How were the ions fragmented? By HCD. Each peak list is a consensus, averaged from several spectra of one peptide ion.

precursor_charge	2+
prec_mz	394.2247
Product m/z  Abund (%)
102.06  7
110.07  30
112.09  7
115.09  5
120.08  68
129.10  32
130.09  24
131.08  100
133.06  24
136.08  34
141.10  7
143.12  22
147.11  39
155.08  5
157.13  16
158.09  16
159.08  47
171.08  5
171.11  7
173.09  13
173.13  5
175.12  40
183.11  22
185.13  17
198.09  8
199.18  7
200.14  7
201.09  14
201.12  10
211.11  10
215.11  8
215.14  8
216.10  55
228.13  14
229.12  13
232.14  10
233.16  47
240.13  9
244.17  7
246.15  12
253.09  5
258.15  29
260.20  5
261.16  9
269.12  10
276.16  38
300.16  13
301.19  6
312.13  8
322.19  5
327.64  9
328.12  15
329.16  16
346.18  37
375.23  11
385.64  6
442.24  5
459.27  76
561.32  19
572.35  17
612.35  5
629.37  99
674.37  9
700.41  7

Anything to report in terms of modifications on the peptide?
Nope.

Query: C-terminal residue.
Arginine (R).

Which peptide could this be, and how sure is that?
- SAGLINGR (99%)

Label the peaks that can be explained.
y1: 175.12
y2: 232.14
y3: 346.18
y4: 459.27
y5: 572.35
y6: 629.37
y7: 700.41
b2: 159.08
b3: 216.10
y1-NH3: 158.09
y2-NH3: 215.11
y3-NH3: 329.16
y4-NH3: 442.24
y6-NH3: 612.35
b3-H2O: 198.09
a2: 131.08
int(GL-CO): 143.12
int(GL): 171.11
int(IN-CO): 200.14
int(IN): 228.13
imm R-NH3: 112.09

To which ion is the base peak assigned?
The identity of the m/z 131.08 peak is a2: the first 2 residues (SA), charge 1+, minus CO.

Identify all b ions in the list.
b2 and b3.